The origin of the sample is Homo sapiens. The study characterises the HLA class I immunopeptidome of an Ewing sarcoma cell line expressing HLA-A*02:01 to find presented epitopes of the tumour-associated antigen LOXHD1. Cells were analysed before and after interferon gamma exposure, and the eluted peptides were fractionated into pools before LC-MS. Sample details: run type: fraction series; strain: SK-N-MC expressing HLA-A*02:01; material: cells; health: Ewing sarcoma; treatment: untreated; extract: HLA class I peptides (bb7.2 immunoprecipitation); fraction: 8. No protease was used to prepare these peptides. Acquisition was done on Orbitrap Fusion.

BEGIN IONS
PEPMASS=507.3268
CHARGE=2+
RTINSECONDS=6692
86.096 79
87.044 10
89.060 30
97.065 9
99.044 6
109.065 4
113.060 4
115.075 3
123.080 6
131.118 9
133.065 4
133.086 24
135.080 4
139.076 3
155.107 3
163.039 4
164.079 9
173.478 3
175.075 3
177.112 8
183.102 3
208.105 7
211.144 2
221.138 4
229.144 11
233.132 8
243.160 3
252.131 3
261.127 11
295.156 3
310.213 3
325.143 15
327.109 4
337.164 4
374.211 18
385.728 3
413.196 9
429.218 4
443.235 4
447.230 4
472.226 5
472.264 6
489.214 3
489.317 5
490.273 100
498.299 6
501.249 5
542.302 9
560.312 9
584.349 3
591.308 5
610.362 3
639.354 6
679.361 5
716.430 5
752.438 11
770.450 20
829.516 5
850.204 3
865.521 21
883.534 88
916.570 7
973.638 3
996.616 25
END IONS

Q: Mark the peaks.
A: 131.118 (y1 +L-(-0.98)); 261.127 (b2 +M(+15.99)L); 374.211 (b3 +L); 560.312 (b5 +SV); 770.450 (b7 +PL); 883.534 (b8 +L); 310.213 (b3-CH4SO); 443.235 (b4-H2O); 542.302 (b5-H2O); 639.354 (b6-H2O); 752.438 (b7-H2O); 865.521 (b8-H2O); 233.132 (a2); 211.144 (internal PL); 86.096 (immonium L/I)

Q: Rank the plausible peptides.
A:
1) M(+15.99)LLSVPLLL-(-0.98) - 0.99